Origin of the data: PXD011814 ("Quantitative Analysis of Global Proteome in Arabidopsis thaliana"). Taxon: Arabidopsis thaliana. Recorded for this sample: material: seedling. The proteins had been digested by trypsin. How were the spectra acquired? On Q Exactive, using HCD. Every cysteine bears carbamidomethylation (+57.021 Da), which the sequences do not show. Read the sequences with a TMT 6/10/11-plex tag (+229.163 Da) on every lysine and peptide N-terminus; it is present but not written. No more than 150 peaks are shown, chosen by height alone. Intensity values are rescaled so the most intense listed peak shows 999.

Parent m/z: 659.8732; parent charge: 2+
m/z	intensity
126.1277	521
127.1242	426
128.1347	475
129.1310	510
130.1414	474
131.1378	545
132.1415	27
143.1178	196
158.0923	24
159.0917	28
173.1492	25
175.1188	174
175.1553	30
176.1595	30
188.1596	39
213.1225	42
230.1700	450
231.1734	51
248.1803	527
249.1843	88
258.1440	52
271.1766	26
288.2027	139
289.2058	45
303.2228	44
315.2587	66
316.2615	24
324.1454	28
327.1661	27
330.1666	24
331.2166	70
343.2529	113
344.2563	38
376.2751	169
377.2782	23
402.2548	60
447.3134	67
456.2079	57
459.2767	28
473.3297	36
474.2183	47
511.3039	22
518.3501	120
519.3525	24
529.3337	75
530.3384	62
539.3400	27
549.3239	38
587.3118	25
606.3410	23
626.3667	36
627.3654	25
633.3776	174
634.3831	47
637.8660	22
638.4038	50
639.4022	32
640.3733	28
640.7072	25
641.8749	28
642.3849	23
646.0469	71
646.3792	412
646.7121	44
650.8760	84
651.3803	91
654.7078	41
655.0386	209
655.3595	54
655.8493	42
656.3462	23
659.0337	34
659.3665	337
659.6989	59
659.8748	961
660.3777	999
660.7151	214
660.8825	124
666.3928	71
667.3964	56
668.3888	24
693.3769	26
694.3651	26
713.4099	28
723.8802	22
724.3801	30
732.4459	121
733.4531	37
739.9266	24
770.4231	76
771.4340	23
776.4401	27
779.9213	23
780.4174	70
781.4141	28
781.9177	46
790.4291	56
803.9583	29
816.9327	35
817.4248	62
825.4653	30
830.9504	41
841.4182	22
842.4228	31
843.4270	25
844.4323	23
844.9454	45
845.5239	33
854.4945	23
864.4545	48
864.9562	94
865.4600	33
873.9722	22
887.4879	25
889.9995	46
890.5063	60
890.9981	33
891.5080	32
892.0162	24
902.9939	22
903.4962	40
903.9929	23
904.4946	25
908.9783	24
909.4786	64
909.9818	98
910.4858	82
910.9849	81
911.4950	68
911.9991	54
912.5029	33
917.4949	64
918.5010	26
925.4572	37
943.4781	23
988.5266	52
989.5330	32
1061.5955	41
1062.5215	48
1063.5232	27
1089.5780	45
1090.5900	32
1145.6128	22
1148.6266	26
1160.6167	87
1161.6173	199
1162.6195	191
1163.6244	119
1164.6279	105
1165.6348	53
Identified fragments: y1 376.2751 | y2 539.3400 | y3 626.3667 | y4 713.4099 | y5 770.4231 | y6 917.4949 | y7 988.5266 | b1 331.2166 | b2 402.2548 | b3 549.3239 | b4 606.3410 | b5 693.3769 | b6 780.4174 | b7 943.4781 | b7-H2O 925.4572 | a1 303.2228 | prec-H2O 2+ 650.8760 | prec 2+ 659.8748 | intact tag 230.1700 | reporter ion 126.1277 | reporter ion 127.1242 | reporter ion 128.1347 | reporter ion 129.1310 | reporter ion 130.1414 | reporter ion 131.1378 | reporter ion M+1 132.1415 | intact tag M+1 231.1734 | y1 M+1 377.2782 | y3 M+1 627.3654 | prec-H2O 2+ M+1 651.3803 | prec 2+ M+1 660.3777 | prec 2+ M+2 660.8825 | b6 M+1 781.4141 | y6 M+1 918.5010 | y7 M+1 989.5330
Candidate: TAFGSSYK [probable]
Modifications: only the fixed ones
Elemental formula: C55[13C]8H97N11[15N]2O17
Calculated mass: 1317.7334 Da
Error: -1.2 ppm
Explained intensity: 48%
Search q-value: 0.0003
Measured neutral mass: 1317.732 Da
Stretches of unproven order: none